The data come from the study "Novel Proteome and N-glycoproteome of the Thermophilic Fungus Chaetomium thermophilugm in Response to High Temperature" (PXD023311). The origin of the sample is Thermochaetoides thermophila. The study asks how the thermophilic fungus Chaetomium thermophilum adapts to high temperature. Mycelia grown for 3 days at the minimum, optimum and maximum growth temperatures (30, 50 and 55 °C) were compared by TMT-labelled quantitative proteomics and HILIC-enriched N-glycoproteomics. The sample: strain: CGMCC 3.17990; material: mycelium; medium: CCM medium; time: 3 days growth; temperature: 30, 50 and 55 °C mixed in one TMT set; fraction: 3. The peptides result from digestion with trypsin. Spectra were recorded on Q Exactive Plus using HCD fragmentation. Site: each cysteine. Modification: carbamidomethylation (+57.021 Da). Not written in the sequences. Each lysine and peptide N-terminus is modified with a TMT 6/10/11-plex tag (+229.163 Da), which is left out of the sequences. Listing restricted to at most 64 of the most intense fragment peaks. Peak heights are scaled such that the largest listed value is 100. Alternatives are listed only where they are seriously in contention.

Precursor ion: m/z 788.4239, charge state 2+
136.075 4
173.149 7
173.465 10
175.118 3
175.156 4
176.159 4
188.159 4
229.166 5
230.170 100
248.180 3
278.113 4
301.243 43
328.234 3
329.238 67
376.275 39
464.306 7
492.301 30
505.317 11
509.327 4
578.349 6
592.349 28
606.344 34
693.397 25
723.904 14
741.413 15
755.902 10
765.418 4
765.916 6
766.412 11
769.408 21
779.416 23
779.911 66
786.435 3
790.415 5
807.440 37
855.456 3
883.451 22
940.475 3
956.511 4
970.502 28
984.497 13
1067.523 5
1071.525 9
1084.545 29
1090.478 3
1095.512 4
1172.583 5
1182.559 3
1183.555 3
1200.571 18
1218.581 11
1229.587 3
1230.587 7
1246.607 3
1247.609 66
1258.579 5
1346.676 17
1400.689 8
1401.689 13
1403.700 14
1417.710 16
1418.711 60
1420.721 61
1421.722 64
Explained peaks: 376.28 = y1+ +K, 505.32 = y2+ +E, 592.35 = y3+ +S, 693.40 = y4+ +T, 807.44 = y5+ +N, 970.50 = y6+ +Y, 1084.55 = y7+ +N, 1247.61 = y8+ +Y, 329.24 = b1+ +V, 492.30 = b2+ +Y, 606.34 = b3+ +N, 769.41 = b4+ +Y, 883.45 = b5+ +N, 984.50 = b6+ +T, 1071.53 = b7+ +S, 1200.57 = b8+ +E, 790.42 = y5-NH3+, 1067.52 = y7-NH3+, 1229.59 = y8-H2O+, 1230.59 = y8-NH3+, 1182.56 = b8-H2O+, 1183.56 = b8-NH3+, 301.24 = a1+, 464.31 = a2+, 578.35 = a3+, 741.41 = a4+, 855.46 = a5+, 1172.58 = a8+, 779.42 = precursor-H2O++, 779.91 = precursor-NH3++, 278.11 = internal YN, 136.08 = immonium Y, 230.17 = intact tag
Candidate: VYNYNTSEK (99%)
Formula: C65[13C]8H112N14[15N]2O22 | Precursor error: -0.9 ppm | Intensity explained: 67% | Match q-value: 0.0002 | Observed mass: 1574.833 Da | Order taken from the database: none